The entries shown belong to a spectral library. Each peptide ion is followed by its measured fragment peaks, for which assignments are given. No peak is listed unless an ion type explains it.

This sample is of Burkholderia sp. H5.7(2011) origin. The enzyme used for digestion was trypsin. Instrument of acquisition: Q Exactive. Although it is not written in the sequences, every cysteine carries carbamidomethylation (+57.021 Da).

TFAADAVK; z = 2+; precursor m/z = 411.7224
m/z 72.081: 13 (imm. V)
m/z 74.061: 19 (a1)
m/z 84.081: 7 (imm. K-NH3)
m/z 115.087: 3 (internal AA-CO)
m/z 120.081: 24 (imm. F)
m/z 129.103: 9 (y1-H2O)
m/z 130.087: 5 (y1-NH3)
m/z 143.082: 3 (internal AA)
m/z 143.118: 3 (internal AV-CO)
m/z 147.113: 11 (y1)
m/z 171.113: 2 (internal AV)
m/z 187.071: 2 (internal AD)
m/z 191.117: 3 (internal FA-CO)
m/z 219.113: 2 (internal FA)
m/z 221.129: 100 (a2)
m/z 246.181: 10 (y2)
m/z 249.124: 11 (b2)
m/z 258.109: 13 (internal AAD)
m/z 317.218: 9 (y3)
m/z 329.146: 23 (internal AADA)
m/z 357.178: 5 (internal ADAV)
m/z 361.196: 2 (y7++)
m/z 432.248: 5 (y4)
m/z 503.283: 11 (y5)
m/z 574.320: 39 (y6)
m/z 721.389: 4 (y7)
Match probability: 99%

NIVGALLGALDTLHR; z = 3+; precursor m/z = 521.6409
m/z 175.119: 11 (y1)
m/z 242.150: 36 (internal GAL)
m/z 526.305: 16 (y4)
m/z 641.339: 10 (y5)
m/z 754.415: 12 (y6)
m/z 825.451: 11 (y7)
m/z 882.482: 100 (y8)
m/z 995.564: 38 (y9)
Match probability: 98%